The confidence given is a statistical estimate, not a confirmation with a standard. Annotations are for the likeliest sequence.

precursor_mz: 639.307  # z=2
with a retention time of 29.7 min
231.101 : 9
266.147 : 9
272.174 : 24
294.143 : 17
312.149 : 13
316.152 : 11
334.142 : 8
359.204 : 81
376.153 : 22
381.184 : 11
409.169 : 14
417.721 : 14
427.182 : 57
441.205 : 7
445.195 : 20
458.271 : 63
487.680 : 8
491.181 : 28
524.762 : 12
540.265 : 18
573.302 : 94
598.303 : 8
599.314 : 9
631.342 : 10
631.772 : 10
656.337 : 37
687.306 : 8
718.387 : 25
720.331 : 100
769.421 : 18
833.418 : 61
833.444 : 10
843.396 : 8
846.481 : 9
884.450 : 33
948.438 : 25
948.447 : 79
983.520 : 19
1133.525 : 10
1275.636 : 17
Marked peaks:
272.174,y2
359.204,y3
458.271,y4
573.302,y5
720.331,y6
833.418,y7
948.447,y8
231.101,b2
445.195,b4
656.337,y6-CH4SO
769.421,y7-CH4SO
884.450,y8-CH4SO
983.520,y9-CH4SO
427.182,b4-H2O
540.265,b5-H2O
687.306,b6-H2O
316.152,internal TVD
376.153,internal DLM[Oxidation]
491.181,internal DLM[Oxidation]D
Sequence: ETVDLM[Oxidation]DVSPR
Conf.: confident
PTMs: oxidation on M6; Calculated mass: 1276.5969 Da; Bonds covered: 8 of 10; Observed mass: 1276.599 Da

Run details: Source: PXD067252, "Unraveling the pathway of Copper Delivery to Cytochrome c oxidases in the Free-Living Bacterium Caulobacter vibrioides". The sample comes from Caulobacter vibrioides NA1000. Sample conditions: strain: NA1000; material: whole cells. The proteins underwent trypsin digestion. Instrument = timsTOF Pro.